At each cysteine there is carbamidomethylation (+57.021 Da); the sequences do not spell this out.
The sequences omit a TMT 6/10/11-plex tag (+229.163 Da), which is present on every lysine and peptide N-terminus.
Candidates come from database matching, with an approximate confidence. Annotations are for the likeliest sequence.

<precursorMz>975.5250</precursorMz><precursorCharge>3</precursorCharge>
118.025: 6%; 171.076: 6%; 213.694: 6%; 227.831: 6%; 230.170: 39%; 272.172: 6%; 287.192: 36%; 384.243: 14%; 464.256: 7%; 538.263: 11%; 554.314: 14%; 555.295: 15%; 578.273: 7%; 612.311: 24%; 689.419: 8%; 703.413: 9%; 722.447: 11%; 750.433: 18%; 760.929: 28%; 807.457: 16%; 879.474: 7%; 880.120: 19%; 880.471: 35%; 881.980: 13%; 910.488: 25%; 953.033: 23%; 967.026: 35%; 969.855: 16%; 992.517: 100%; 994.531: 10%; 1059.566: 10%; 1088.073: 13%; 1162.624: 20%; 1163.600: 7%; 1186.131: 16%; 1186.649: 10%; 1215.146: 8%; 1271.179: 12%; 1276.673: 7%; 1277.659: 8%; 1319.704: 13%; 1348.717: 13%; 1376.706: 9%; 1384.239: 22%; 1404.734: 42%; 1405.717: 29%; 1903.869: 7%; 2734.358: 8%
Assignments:
- y2 +PR, 272.17
- y5 +P[+15.9949]P[+15.9949]G, 555.30
- y6 +G, 612.31
- y9 +GPI, 879.47
- y10 +P[+15.9949], 992.52
- y12 +GI, 1162.62
- y13 +N, 1276.67
- y15 +GA, 1404.73
- y20²⁺, 1059.57
- y21²⁺ +G, 1088.07
- y23²⁺ +PV, 1186.13
- y25²⁺ +P[+15.9949]G, 1271.18
- y26²⁺ +P, 1319.70
- b1 +G, 287.19
- b2 +P, 384.24
- b4 +P[+15.9949]G, 554.31
- b6 +PV, 750.43
- b7 +G, 807.46
- b11²⁺, 703.41
- b12²⁺ +D, 760.93
- b15²⁺ +GAN, 881.98
- b16²⁺ +G, 910.49
- b17²⁺ +I, 967.03
- y5-NH3, 538.26
- p-NH3³⁺, 969.86
- int P[+15.9949]G, 171.08
- intact tag, 230.17
Sequences that fit:
* GPP[+15.9949]GPVGPSGKDGANGIP[+15.9949]GPIGP[+15.9949]P[+15.9949]GPR, leaning
Measured neutral mass: 2923.553 Da

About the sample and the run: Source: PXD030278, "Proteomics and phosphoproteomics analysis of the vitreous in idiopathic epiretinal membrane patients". Organism: Homo sapiens. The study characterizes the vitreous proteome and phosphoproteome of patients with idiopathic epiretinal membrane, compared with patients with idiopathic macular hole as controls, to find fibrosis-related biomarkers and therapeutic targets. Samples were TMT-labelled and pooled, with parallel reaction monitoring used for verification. Experimental condition: material: vitreous humor. The proteins were cleaved with trypsin. The peptide ions were fragmented by HCD; the mass spectrometer was Orbitrap Exploris 480.